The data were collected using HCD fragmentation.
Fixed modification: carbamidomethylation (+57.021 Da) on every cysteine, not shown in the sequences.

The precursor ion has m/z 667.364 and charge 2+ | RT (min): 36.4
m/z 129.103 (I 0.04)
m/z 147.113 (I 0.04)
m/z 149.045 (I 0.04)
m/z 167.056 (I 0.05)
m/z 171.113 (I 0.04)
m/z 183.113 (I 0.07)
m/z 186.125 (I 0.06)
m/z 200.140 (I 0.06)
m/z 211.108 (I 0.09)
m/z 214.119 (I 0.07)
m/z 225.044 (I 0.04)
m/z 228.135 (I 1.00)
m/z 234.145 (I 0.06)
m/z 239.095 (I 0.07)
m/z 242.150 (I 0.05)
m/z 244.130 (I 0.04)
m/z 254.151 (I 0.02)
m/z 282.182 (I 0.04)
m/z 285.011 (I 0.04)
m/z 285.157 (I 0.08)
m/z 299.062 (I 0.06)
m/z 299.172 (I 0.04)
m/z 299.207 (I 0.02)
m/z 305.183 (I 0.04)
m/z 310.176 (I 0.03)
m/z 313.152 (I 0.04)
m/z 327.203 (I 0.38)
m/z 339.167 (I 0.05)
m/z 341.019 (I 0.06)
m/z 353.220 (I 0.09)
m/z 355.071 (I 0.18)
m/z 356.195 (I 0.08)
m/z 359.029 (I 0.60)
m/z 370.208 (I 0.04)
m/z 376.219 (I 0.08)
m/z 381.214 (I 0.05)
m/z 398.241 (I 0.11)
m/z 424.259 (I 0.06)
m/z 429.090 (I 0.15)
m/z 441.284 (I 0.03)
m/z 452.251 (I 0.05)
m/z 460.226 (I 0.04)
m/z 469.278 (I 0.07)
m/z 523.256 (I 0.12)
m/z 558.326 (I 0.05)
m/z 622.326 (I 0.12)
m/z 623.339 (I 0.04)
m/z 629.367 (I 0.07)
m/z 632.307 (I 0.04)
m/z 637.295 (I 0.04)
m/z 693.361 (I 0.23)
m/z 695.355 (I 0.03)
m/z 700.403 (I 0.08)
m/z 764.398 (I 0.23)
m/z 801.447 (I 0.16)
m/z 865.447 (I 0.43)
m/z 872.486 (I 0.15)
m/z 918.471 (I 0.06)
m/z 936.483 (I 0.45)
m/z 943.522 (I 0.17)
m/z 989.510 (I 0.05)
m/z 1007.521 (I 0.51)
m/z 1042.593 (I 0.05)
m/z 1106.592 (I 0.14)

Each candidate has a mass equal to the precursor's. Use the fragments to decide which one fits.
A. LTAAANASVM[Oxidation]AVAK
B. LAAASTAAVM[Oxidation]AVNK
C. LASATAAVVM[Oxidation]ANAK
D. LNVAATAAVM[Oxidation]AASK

D fits best. Counting the matched b and y ions gives 1 for A, 3 for B, 1 for C and 16 for D.

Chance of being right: 0.99
Annotation: 129.103 y1-H2O, 147.113 y1, 171.113 int VA, 186.125 int NV-CO, 200.140 a2, 211.108 b2-NH3, 214.119 int NV, 228.135 b2, 234.145 y2, 242.150 int VAA, 244.130 int AAT, 285.157 int NVA, 299.207 a3, 305.183 y3, 310.176 b3-NH3, 327.203 b3, 356.195 int NVAA, 376.219 y4, 381.214 b4-NH3, 398.241 b4, 441.284 a5, 452.251 b5-NH3, 469.278 b5, 523.256 y5, 558.326 y6-CH4SO, 622.326 y6, 629.367 y7-CH4SO, 693.361 y7, 700.403 y8-CH4SO, 764.398 y8, 801.447 y9-CH4SO, 865.447 y9, 872.486 y10-CH4SO, 918.471 y10-H2O, 936.483 y10, 943.522 y11-CH4SO, 989.510 y11-H2O, 1007.521 y11, 1042.593 y12-CH4SO, 1106.592 y12